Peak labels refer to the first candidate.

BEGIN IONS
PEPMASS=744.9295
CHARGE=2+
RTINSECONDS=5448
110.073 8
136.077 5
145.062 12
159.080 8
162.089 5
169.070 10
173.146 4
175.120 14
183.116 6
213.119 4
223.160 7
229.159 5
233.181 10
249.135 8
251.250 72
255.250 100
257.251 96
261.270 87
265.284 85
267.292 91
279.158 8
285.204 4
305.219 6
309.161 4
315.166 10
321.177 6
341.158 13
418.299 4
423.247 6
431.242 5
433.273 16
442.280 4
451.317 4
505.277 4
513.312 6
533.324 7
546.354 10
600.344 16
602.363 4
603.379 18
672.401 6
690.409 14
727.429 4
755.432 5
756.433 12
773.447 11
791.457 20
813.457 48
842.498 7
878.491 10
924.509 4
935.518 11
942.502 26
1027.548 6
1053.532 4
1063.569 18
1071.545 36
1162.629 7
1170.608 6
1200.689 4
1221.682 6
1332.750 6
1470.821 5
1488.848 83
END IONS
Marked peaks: [(451.317, "y1"), (727.429, "y3"), (1071.545, "y6"), (418.299, "b1"), (546.354, "b2"), (1053.532, "y6-18"), (1488.848, "precursor")]
Best hit: (tmtpro)-IQTDFEK(tmtpro)
Match confidence: 0.55
Other contenders: none close
Measured neutral mass: 1487.844 Da
Further peaks fit a co-eluting peptide: (tmtpro)-QLGSTSGQVEEGGVSAGLPR, charge 3, m/z 745.06; its peaks: y1 175.120, y5 513.312, y6 600.344, b3 603.379, b4 690.409, y8 756.433, b5 791.457, y9 813.457, b6 878.491, b8 1063.569, b9 1162.629, y12 1170.608

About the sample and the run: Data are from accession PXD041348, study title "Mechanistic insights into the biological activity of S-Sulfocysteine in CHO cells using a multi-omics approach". Source organism: Cricetulus griseus. Conditions of this sample: run type: fraction series; strain: CHO-K1 GS; material: cells; extract: tryptic peptides, high pH reversed-phase fraction; fraction: fraction 2. Digestion of the proteins employed trypsin. Spectra were acquired on timsTOF Pro.